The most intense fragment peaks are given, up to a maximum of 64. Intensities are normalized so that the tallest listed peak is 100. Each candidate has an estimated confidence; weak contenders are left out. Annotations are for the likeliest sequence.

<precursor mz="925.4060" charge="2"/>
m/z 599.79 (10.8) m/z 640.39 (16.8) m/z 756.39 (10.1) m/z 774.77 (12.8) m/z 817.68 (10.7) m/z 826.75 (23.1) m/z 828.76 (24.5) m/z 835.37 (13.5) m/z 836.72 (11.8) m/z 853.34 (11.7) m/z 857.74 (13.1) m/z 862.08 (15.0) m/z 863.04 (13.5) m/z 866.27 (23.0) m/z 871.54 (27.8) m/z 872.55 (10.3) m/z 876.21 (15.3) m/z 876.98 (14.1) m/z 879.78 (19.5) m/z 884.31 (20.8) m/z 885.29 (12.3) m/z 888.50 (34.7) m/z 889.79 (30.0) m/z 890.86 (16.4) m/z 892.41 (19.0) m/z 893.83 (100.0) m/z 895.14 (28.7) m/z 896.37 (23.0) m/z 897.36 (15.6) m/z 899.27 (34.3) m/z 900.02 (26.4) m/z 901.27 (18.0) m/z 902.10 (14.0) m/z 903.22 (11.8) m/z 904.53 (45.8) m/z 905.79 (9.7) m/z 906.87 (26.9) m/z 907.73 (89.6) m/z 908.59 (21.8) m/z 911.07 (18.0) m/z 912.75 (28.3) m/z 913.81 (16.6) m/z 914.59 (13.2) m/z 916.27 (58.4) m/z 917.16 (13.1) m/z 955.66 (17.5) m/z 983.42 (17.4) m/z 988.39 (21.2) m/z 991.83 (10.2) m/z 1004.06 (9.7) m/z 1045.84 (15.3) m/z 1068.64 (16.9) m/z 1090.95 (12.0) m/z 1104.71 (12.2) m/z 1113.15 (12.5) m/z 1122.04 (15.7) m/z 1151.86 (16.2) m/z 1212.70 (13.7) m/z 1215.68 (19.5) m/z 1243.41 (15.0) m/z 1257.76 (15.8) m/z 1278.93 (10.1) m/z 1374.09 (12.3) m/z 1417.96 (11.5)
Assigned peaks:
* 916.27 = parent-H2O++
* 1215.68 = y10
* 955.66 = y8
* 1068.64 = y9
* 640.39 = y5
Suggested sequence: (ac)-ASMTSDM(ox)IESVQEAHR
P(correct): 85%
Alternative assignments: none of these (confidence 15%)
Elemental formula: C73H120N22O30S2
Error: -0.4 ppm
Residues the ladder does not order: A1-D6, E9-V11, Q12-R16

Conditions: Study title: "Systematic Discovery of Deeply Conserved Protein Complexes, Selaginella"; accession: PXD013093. The biological source of the sample is Selaginella moellendorffii. The proteins were cleaved with trypsin. Analysis was carried out on Orbitrap Fusion Lumos. Fragment tolerance: 0.5 m/z.